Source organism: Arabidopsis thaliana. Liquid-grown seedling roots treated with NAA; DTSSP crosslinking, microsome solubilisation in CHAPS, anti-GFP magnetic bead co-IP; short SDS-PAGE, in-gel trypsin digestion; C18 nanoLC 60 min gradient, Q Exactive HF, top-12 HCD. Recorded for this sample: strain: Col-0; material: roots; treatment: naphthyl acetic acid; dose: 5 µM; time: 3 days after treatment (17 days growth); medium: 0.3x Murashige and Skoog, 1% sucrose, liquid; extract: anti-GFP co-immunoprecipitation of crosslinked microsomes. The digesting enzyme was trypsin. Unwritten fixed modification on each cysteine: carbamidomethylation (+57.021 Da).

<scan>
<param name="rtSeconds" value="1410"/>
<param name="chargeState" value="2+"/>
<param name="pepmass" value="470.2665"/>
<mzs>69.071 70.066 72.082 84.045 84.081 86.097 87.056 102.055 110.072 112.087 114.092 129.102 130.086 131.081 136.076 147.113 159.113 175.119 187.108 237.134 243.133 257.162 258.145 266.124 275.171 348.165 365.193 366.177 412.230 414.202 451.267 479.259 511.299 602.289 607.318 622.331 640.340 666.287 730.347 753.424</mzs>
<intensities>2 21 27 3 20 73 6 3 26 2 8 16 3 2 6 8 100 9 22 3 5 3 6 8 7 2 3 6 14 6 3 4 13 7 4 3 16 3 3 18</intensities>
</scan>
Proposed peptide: SVIEVHQK
Est. probability: 0.99
Mods: none | Chemical formula: C41H70N12O13 | Calculated mass: 938.5185 Da | Precursor error: -0.1 ppm | Intensity explained: 83% | Bonds covered: 6 of 7 | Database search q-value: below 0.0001 | Order not fixed by the main ion series: S1-V2
What each peak is: y1 +K = 147.113 | y2 +Q = 275.171 | y3 +H = 412.230 | y4 +V = 511.299 | y5 +E = 640.340 | y6 +I = 753.424 | b2 +SV = 187.108 | y1-H2O = 129.102 | y1-NH3 = 130.086 | y2-H2O = 257.162 | y2-NH3 = 258.145 | y5-H2O = 622.331 | a2 = 159.113 | int(VH) = 237.134 | int(IE) = 243.133 | int(HQ) = 266.124 | int(EVH-H2O) = 348.165 | int(VHQ) = 365.193 | int(EVH) = 366.177 | int(IEVH) = 479.259 | V immonium = 72.082 | E-H2O immonium = 84.045 | K-NH3 immonium = 84.081 | L/I immonium = 86.097 | E immonium = 102.055 | H immonium = 110.072